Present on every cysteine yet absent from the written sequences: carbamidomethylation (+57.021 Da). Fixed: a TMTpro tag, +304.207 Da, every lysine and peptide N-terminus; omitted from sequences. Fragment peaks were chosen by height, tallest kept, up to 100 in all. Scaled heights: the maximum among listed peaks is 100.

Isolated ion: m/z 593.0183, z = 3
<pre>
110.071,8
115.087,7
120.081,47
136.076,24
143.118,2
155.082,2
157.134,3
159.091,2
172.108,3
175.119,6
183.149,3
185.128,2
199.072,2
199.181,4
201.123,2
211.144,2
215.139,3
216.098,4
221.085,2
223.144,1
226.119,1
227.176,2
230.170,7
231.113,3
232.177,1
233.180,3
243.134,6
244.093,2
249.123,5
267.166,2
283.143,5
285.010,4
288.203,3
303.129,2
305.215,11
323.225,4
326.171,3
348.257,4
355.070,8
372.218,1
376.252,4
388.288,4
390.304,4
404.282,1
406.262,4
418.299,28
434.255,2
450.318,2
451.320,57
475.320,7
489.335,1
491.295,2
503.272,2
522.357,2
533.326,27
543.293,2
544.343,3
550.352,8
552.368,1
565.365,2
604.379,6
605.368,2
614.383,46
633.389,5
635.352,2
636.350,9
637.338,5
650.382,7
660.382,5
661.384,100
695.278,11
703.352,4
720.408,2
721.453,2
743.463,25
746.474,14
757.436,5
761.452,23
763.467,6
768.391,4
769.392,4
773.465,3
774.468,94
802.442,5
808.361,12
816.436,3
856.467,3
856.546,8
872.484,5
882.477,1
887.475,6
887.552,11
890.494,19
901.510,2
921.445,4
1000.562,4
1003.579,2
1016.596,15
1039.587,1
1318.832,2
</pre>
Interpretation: LDQLIEFYK
Confidence: almost certain
Close rivals: -
Modifications: only the fixed ones | Formula: C72[13C]14H135N13[15N]4O22 | Cleavages seen: 8 of 8 | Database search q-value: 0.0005 | Protein match: Phosphatidylinositol 3,4,5-trisphosphate 5-phosphatase 1 (Inpp5d, P97573) | Residues: 82-90 | Organism: Rattus norvegicus
Annotated peaks:
* 451.320 = y1
* 614.383 = y2
* 761.452 = y3
* 890.494 = y4
* 1003.579 = y5
* 418.299 = b1
* 533.326 = b2
* 661.384 = b3
* 774.468 = b4
* 887.552 = b5
* 1016.596 = b6
* 872.484 = y4-H2O
* 757.436 = b4-NH3
* 390.304 = a1
* 633.389 = a3
* 746.474 = a4
* 199.181 = int. LI-CO
* 215.139 = int. IE-CO
* 216.098 = int. DQ-CO
* 227.176 = int. LI
* 243.134 = int. IE
* 244.093 = int. DQ
* 120.081 = immonium F
* 136.076 = immonium Y
* 305.215 = cleaved tag

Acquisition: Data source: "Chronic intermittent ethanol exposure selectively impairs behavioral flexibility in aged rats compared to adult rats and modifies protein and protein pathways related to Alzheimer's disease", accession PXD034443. Sample organism: Rattus norvegicus. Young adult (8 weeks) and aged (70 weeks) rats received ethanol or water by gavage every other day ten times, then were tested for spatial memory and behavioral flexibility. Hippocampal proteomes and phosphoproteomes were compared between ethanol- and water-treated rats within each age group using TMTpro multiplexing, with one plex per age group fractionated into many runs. Sample details: material: hippocampus; time: young adult (8 weeks old at start); tmt mix: ethanol gavage and water gavage rats; fraction: 13. enzyme=trypsin. Source instrument: Q Exactive HF.